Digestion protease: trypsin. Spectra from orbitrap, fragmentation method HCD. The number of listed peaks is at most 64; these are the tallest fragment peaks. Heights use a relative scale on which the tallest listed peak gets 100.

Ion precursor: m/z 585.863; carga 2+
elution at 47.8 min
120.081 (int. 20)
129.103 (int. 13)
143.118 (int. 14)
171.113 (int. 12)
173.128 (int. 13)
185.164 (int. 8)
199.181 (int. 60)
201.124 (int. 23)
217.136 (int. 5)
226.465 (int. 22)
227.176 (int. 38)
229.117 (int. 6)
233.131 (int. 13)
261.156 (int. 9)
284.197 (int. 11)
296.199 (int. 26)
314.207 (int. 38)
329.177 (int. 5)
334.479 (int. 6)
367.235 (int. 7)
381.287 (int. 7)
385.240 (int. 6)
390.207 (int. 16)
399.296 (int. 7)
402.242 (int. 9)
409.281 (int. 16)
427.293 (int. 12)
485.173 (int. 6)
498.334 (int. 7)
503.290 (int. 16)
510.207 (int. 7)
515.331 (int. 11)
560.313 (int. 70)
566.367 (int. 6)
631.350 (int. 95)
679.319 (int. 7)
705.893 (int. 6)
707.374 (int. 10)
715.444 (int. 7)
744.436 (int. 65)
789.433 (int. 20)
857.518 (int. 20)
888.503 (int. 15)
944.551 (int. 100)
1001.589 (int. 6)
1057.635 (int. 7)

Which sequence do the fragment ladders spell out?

Charge 2+ and m/z 585.863 put the neutral mass of the precursor at 1169.711 Da.

From the C-terminus, the y series, with water plus one proton (19.018) as its origin:
y? 390.207: +371.189 = a gap of unknown composition
y? 503.290: +113.083 = L/I
y? 560.313: +57.023 = G
y? 631.350: +71.037 = A
y? 744.436: +113.086 = L/I
y? 857.518: +113.082 = L/I
y? 944.551: +87.033 = S
y? 1057.635: +113.084 = L/I
The last y ion falls 113.08 short of MH+, which corresponds to L/I

Starting from a proton (1.007), the b series reads from the N-terminus:
b2 227.176: +226.169 = perhaps L/I + L/I
b3 314.207: +87.031 = S
b4 427.293: +113.086 = L/I

So far the sequence reads LLSLLAGL{371.189}, with masses in place of the unread parts. L is written for L/I.

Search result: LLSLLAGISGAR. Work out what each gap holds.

371.189: SGAR, 371.192 by calculation
Calculated mass 1169.713 Da; observed 1169.711 Da.

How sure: 99%
Labelled peaks: 944.551: y10; 631.350: y7; 560.313: y6; 744.436: y8; 199.181: a2; 227.176: b2; 314.207: b3; 296.199: b3-H2O; 201.124: int(LS); 857.518: y9; 390.207: y4; 409.281: b4-H2O; 503.290: y5; 143.118: int(GI-CO); 173.128: int(LS-CO); 427.293: b4; 171.113: int(GI); 1057.635: y11; 399.296: a4